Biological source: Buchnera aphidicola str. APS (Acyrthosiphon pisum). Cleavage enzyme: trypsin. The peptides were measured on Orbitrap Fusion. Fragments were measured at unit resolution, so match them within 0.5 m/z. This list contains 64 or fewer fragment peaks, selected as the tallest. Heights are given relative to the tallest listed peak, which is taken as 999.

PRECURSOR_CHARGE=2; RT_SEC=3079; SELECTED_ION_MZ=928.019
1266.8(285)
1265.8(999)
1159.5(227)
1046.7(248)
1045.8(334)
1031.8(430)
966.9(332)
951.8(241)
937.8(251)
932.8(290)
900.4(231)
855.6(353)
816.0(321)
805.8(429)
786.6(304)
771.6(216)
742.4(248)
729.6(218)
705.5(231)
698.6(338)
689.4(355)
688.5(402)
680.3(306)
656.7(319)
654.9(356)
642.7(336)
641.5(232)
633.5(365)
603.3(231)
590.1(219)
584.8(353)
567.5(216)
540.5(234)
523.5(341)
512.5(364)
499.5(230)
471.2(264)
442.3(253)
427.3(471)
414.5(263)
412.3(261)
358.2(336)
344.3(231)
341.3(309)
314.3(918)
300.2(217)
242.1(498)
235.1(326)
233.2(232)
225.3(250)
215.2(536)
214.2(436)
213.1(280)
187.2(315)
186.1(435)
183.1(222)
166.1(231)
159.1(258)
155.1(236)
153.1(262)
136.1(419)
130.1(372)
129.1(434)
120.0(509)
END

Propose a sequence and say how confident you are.
DVVIYPHMVIPLFVGR - high

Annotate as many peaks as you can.
ion	m/z
imm. F	120.0
imm. Y	136.1
y2-H2O	214.2
b2	215.2
b3	314.3
b4	427.3
y11²⁺	633.5
y6	688.5
y13²⁺	771.6
y9	1031.8
y11	1265.8
y11+i	1266.8